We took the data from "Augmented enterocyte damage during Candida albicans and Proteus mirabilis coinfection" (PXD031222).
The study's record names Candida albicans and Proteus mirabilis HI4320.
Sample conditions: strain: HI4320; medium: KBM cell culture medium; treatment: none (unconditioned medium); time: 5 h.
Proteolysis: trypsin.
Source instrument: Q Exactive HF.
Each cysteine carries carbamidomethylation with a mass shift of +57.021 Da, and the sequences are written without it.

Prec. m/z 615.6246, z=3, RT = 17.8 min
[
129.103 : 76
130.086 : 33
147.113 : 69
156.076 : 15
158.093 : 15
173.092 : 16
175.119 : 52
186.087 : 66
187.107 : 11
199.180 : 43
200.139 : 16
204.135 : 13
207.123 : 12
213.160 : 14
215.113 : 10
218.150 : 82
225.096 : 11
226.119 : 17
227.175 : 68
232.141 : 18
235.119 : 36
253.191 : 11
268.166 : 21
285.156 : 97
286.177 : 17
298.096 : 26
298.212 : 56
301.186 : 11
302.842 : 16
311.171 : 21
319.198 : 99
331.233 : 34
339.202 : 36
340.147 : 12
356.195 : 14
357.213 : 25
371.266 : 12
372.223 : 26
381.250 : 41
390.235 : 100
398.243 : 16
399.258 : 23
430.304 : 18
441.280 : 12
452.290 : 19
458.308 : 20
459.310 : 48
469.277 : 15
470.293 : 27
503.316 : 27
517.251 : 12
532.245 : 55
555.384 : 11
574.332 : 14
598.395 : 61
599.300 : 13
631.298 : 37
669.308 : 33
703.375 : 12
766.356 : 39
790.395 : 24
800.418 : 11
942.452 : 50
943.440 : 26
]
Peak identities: 158.093 b_3^2+, 175.119 y_1, 215.113 y_2-17, 232.141 y_2, 517.251 b_5, 532.245 y_6, 631.298 b_6, 669.308 y_7, 766.356 y_8, 942.452 b_9
Interpretation: RGTAMNPVDHPHGGGEGR
Conf.: 99%
Other possibilities: -
Modifications: none
Calculated mass: 1843.8496 Da
Intensity explained: 16%
Bond coverage: 9 of 17
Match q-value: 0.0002
Taxon: Proteus mirabilis
Peptide ends: one end was not made by the enzyme
Order not shown by the fragments: R1-T3, A4-M5, P7-D9, G13-E16